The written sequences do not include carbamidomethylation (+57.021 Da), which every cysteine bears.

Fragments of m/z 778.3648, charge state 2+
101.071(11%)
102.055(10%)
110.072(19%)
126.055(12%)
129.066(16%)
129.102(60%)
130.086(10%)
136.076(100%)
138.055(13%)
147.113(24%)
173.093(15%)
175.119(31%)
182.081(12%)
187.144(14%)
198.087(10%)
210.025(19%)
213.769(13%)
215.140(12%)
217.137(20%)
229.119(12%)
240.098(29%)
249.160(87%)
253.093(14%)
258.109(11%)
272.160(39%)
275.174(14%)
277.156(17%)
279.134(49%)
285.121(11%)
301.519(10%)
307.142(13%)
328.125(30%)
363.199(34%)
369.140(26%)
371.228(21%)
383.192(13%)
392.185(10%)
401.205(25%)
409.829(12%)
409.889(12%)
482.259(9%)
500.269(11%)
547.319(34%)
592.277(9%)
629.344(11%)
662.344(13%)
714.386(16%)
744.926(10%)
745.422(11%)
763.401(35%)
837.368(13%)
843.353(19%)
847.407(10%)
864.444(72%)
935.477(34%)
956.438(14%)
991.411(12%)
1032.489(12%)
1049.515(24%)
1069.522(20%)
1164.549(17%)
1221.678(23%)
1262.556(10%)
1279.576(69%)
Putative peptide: YLDDNATTDAISTR (0.99)
Monoisotopic mass: 1554.7162 Da | Share of listed intensity explained: 50% | Bonds covered: 10 of 13 | Protein match: Nucleoporin Nup133/Nup155-like C-terminal domain-containing protein (DPMN_085500, A0A9D4BKB7) | Location: 1245-1258 | Observed mass: 1554.715 Da
Peaks accounted for:
- 136.076: imm Y
- 173.093: AT internal
- 175.119: y1
- 229.119: LD internal
- 249.160: a2
- 272.160: AIS internal
- 277.156: b2
- 363.199: y3
- 392.185: b3
- 401.205: TDAI internal
- 547.319: y5
- 662.344: y6
- 763.401: y7
- 847.407: y8-NH3
- 864.444: y8
- 935.477: y9
- 991.411: b9-H2O
- 1032.489: y10-NH3
- 1049.515: y10
- 1164.549: y11
- 1262.556: b12-H2O
- 1279.576: y12

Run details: Organism of origin: Dreissena rostriformis bugensis. Experimental condition: material: digestive gland. The peptides result from digestion with trypsin. These spectra were measured on Q Exactive HF-X.